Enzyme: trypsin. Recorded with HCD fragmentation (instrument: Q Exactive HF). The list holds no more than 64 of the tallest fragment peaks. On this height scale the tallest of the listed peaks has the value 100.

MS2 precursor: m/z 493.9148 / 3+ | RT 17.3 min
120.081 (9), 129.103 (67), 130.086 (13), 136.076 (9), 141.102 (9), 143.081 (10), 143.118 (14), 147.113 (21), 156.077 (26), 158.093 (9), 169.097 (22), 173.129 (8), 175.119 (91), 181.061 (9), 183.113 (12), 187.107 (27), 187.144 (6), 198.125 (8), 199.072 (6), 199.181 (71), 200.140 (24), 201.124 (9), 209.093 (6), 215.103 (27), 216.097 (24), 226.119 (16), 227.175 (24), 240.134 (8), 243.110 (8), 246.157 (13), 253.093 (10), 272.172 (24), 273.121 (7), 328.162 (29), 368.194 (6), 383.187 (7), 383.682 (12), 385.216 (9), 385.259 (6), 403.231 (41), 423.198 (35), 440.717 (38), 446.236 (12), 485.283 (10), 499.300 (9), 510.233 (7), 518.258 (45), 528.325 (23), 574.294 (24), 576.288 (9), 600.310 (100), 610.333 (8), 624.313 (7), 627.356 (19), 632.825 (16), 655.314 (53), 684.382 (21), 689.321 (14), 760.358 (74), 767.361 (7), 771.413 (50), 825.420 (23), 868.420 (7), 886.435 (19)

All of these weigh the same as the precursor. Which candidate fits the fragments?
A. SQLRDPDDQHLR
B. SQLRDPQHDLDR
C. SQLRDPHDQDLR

Answer: B

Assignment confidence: 99%
Identified fragments: 600.310 is b5 | 175.119 is y1 | 655.314 is y5 | 518.258 is y4 | 403.231 is y3 | 440.717 is y7^2+ | 328.162 is y5^2+ | 216.097 is b2 | 825.420 is b7 | 632.825 is y10^2+ | 383.682 is y6-17^2+ | 485.283 is b4 | 158.093 is y1-17 | 385.216 is y3-18 | 383.187 is y6-18^2+ | 624.313 is y10-17^2+ | 273.121 is y2-17 | 199.072 is b2-17